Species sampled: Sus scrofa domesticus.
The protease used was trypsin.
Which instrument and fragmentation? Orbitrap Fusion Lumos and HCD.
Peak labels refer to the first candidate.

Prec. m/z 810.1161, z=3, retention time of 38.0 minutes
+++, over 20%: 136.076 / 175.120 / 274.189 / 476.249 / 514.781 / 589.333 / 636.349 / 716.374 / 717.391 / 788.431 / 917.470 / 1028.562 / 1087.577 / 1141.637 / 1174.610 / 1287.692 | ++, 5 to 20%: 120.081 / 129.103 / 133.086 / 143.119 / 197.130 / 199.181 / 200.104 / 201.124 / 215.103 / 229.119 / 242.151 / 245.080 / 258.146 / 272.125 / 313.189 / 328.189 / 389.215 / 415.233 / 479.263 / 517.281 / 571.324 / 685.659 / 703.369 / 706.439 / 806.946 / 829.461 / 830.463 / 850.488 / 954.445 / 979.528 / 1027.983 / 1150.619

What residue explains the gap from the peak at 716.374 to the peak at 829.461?
The observed gap, 113.087, agrees with the residue mass of leucine or isoleucine (L/I), 113.084.

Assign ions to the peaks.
{"y1 +R": 175.12, "y2 +V": 274.19, "y3 +D": 389.22, "y4 +S": 476.25, "y5 +L": 589.33, "y6 +Q": 717.39, "y7 +A": 788.43, "y8 +E": 917.47, "y10 +GI": 1087.58, "y11 +S": 1174.61, "y12 +I": 1287.69, "b5": 517.28, "b7 +AQ": 716.37, "b8 +I": 829.46, "b10 +QA": 1028.56, "b11 +L": 1141.64, "y5-18": 571.32, "int AQ": 200.10, "int IS": 201.12, "int DV": 215.10, "int QL": 242.15, "int ISG": 258.15, "int AQL": 313.19, "F immonium": 120.08, "b8 iso1": 830.46}

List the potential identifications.
FGAQLAQIQALISGIEAQLSDVR
Confidence in the match: secure, 99%
Runners-up: none

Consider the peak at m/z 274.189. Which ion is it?
It is y2 at m/z 274.189: the last 2 residues (VR), charge 1+.

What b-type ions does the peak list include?
b5, b7, b8, b10 and b11.

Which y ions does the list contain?
y1, y2, y3, y4, y5, y6, y7, y8, y10, y11 and y12.

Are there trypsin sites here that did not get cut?
It has none.